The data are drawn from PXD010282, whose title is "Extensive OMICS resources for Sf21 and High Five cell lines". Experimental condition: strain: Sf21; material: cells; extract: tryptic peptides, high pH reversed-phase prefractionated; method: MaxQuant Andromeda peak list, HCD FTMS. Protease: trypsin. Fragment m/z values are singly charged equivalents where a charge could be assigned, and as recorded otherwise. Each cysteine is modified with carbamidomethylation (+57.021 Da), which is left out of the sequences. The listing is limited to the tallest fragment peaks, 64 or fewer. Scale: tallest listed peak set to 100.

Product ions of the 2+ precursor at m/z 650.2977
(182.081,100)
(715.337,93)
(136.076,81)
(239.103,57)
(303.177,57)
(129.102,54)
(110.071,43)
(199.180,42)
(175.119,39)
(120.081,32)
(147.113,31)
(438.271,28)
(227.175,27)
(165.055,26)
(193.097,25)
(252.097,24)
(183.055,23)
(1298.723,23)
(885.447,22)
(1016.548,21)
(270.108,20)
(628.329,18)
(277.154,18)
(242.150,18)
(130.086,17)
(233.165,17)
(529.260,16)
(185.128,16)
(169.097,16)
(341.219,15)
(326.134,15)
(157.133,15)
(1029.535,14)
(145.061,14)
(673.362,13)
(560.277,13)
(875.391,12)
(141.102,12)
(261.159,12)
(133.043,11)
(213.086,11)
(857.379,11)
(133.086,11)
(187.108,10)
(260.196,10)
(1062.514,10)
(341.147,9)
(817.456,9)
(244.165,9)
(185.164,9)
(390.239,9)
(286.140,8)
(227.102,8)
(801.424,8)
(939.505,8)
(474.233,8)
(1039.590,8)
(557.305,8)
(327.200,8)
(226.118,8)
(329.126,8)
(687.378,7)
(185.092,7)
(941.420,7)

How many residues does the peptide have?
Peptide length = 12 residues.

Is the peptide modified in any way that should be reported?
No.

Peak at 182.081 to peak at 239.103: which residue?
They sit 57.022 apart, and that matches glycine (G) (residue mass 57.021).

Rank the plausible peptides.
KIDGDVCSVSGY, 0.99

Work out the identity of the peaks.
133.043 = imm C(cam) | 136.076 = imm Y | 182.081 = y(1) | 239.103 = y(2) | 286.140 = internal IDG | 326.134 = y(3) | 529.260 = b(5) | 628.329 = b(6) | 857.379 = b(8)-H2O | 875.391 = b(8)

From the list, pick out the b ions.
b5, b6 and b8.

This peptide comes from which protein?
Sortilin-related receptor (LOC118267786, A0A9R0D2J0, Spodoptera frugiperda), residues 907 to 918; the same sequence is also encoded elsewhere (other genes: 1).